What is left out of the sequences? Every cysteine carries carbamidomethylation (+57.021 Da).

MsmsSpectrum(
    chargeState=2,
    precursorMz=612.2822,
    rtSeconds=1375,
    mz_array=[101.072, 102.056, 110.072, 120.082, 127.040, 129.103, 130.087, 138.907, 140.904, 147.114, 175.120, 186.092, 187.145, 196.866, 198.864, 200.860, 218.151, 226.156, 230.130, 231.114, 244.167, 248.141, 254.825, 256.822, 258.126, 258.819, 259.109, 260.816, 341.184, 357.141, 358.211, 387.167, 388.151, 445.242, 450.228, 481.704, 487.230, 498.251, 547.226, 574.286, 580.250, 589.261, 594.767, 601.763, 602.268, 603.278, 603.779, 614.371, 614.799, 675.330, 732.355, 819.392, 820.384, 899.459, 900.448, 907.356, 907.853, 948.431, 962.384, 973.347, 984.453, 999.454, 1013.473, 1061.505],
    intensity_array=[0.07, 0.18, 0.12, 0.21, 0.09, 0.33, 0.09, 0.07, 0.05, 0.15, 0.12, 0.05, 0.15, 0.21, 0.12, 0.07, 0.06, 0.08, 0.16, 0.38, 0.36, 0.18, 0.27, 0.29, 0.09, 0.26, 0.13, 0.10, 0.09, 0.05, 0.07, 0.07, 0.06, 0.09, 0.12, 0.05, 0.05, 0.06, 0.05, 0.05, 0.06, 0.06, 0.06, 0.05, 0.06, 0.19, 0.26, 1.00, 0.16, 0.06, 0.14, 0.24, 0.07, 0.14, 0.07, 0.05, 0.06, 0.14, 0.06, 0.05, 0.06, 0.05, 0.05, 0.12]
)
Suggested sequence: QFESGTESNPK, 99%
Formula: C51H78N14O21 | Monoisotopic mass: 1222.5466 Da | Precursor error: +2.7 ppm | Bonds covered: 9 of 10 | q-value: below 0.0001 | Protein match: Protein phosphatase (PTC7, A0A1D8PL06) | Order not fixed by the main ion series: Q1-F2
Ions assigned:
m/z 244.167: y2
m/z 129.103: y1-H2O
m/z 603.779: precursor-H2O++ 13C
m/z 819.392: y8
m/z 120.082: imm. F
m/z 603.278: precursor-H2O++
m/z 102.056: imm. E
m/z 248.141: a2
m/z 147.114: y1
m/z 732.355: y7
m/z 948.431: y9
m/z 259.109: b2-NH3
m/z 258.126: b2-H2O
m/z 130.087: y1-NH3
m/z 341.184: y3-NH3
m/z 445.242: y4
m/z 226.156: y2-H2O
m/z 101.072: a1
m/z 358.211: y3
m/z 387.167: b3-H2O
m/z 675.330: y6
m/z 388.151: b3-NH3
m/z 962.384: b9-H2O
m/z 574.286: y5

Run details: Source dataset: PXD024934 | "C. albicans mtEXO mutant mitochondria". In terms of species, the sample is from Candida albicans. Conditions of this sample: material: isolated mitochondria; extract: FASP trypsin digest. The digestion used trypsin. Instrument and fragmentation method: LTQ Orbitrap Elite, HCD.